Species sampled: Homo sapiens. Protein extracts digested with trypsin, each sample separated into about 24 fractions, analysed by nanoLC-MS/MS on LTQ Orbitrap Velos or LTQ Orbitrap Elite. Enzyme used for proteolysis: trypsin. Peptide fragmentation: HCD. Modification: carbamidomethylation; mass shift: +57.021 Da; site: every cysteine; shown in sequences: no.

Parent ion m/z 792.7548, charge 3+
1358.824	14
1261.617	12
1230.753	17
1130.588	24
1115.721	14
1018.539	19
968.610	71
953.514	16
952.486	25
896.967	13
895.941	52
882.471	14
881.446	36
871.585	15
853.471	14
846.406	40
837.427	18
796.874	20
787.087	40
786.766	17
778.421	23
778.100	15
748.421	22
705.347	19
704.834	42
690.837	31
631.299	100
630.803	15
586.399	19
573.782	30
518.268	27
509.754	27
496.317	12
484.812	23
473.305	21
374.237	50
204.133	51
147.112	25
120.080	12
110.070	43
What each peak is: y1 +K at 147.112, y2 +G at 204.133, y4 +GL at 374.237, y5 +V at 473.305, y6 +L at 586.399, y10 at 968.610, y10++ at 484.812, y14++ at 748.421, b7 at 881.446, b8++ +H at 509.754, b9++ +Q at 573.782, b10++ +D at 631.299, b11++ +F at 704.834, b13++ +PS at 796.874, b14++ +V at 846.406, b15++ +V at 895.941, b16++ +L at 952.486, parent-H2O+++ at 786.766, parent-NH3+++ at 787.087, immonium H at 110.070, immonium F at 120.080
Best hit: (ac)-TRTFYGLHQDFPSVVLVGLGK, probability 99%
Mods: acetylation on the N-terminus; Elemental formula: C111H170N28O30; From protein: Cytosol aminopeptidase (LAP3, P28838); Location: 83-103; Taxon: Homo sapiens; Measured neutral mass: 2375.243 Da; Stretches of unproven order: T1-L7, P12-S13, G18-L19